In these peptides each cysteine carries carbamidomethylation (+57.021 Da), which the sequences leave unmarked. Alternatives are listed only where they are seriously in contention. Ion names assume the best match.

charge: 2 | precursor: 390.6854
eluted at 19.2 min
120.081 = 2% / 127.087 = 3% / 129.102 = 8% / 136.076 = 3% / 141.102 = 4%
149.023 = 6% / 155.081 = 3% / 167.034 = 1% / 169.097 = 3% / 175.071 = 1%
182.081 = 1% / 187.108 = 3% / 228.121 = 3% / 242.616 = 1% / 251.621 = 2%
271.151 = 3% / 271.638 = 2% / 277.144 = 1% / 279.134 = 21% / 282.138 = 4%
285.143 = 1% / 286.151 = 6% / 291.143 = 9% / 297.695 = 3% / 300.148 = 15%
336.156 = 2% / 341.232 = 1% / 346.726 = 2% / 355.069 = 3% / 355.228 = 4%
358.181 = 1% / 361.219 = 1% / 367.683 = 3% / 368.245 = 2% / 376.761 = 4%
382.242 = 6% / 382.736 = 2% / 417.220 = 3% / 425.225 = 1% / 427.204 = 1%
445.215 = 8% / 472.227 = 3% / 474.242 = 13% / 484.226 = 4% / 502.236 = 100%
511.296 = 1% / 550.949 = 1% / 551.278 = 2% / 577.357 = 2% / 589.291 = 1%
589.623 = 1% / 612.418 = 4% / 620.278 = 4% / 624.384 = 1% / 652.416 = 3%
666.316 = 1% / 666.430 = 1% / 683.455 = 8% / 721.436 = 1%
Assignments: 182.08 is y1; 279.13 is y2; 336.16 is y3; 666.32 is y6; 271.15 is b3; 358.18 is b4; 445.22 is b5; 502.24 is b6; 251.62 is b6^2; 300.15 is b7^2; 427.20 is b5-H2O; 484.23 is b6-H2O; 242.62 is b6-H2O^2; 291.14 is b7-H2O^2; 417.22 is a5; 474.24 is a6; 127.09 is internal GP-CO; 155.08 is internal GP; 175.07 is internal SS; 136.08 is immonium Y
Peptide: GGRSSGPY
Probability correct: 98%
Modifications: none
Precursor mass error: +0.0 ppm
Share of listed intensity explained: 64%
Bonds covered: 6 of 7
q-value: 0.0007
Measured neutral mass: 779.356 Da
Order not shown by the fragments: none

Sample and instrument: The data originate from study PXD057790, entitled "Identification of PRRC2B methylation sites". Taxon: Homo sapiens. Experimental condition: strain: HEK 293T; extract: chymotrypsin digest. Protein cleavage by chymotrypsin. Spectra were recorded on Q Exactive using HCD fragmentation.